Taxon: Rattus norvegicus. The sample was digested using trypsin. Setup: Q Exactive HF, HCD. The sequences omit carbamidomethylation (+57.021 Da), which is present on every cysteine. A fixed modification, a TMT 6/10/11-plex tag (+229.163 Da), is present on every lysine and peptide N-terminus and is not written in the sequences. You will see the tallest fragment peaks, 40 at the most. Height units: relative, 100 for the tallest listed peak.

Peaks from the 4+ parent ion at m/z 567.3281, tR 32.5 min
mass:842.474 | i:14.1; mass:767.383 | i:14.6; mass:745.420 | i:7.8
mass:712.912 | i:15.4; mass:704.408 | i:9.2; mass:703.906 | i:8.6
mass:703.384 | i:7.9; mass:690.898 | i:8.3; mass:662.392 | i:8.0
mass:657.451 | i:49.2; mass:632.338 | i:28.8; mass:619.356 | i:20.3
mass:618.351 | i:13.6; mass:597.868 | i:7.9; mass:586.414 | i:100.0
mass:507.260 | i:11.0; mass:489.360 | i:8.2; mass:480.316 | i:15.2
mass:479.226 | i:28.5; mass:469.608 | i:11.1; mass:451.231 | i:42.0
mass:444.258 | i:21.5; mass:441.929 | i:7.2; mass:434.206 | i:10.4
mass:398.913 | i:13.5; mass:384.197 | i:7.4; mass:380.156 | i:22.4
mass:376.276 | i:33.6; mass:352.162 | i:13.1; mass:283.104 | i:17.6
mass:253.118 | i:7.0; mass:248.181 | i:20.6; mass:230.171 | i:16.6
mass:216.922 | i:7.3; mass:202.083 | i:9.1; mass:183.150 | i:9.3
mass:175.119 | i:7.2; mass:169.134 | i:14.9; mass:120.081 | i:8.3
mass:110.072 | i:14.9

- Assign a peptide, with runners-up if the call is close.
  1. IHIEKDETPLSTPTAR: 0.99

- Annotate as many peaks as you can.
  [(110.07, "imm(H)"), (175.12, "y1"), (230.17, "whole tag"), (398.91, "b6^3+"), (441.93, "b7^3+"), (444.26, "y4"), (480.32, "b2"), (597.87, "b6^2+"), (632.34, "y6"), (662.39, "b7^2+"), (703.38, "internal-KDET"), (703.91, "b8-H2O^2+"), (704.41, "b8-NH3^2+"), (712.91, "b8^2+"), (745.42, "y7"), (842.47, "y8")]

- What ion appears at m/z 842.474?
  m/z 842.474, ion y8, the last 8 residues (PLSTPTAR), charge 1+.